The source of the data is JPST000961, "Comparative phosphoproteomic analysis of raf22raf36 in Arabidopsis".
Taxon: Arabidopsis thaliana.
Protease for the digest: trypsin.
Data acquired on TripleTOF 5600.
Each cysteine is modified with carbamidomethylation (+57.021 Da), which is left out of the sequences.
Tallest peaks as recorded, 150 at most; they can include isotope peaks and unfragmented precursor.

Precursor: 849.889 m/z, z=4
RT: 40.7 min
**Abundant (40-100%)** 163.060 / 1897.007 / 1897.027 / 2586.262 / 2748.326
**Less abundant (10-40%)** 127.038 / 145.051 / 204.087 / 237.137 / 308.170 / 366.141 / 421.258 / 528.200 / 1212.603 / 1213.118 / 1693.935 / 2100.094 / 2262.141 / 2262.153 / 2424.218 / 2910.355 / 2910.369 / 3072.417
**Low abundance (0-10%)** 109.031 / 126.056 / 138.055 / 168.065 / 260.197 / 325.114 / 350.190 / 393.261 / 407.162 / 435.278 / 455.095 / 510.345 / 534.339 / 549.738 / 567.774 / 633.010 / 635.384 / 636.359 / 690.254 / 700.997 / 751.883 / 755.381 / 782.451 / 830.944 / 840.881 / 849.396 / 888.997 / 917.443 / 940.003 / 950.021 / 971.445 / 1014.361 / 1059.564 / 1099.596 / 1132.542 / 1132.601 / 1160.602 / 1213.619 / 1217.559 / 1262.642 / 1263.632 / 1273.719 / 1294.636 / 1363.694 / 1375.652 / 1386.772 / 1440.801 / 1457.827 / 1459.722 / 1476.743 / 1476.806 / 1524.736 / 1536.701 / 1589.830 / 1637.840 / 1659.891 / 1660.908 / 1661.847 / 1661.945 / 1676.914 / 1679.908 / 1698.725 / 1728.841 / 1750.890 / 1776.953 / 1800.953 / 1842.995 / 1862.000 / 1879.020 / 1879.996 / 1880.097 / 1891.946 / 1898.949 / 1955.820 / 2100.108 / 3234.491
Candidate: VHAILTYN[Glycan:HexNAc2Hex8]GTNHLIK, 90%
Mods: an N-glycan of composition HexNAc2Hex8 on N8
Intensity explained: 45%
Cleavages seen: 8 of 14
Order not fixed by the main ion series: V1-H2, Y7-N8, G9-N11, H12-L13, I14-K15
Assignments: 260.197 is y2, 510.345 is y4, 782.451 is y7, 1059.564 is y9, 1160.602 is y10, 1386.772 is y12, 1457.827 is y13, 237.137 is b2, 308.170 is b3, 421.258 is b4, 534.339 is b5, 635.384 is b6, 1440.801 is y13-NH3, 393.261 is a4, 138.055 is ox HexNAc fragment, 168.065 is ox HexNAc-2H2O, 204.087 is ox HexNAc, 366.141 is ox HexHexNAc, 528.200 is ox Hex2HexNAc, 633.010 is Y1 3+, 1212.603 is Y4 2+, 1693.935 is Y0, 1897.027 is Y1, 2100.094 is Y2, 2262.153 is Y3, 2424.218 is Y4, 2586.262 is Y5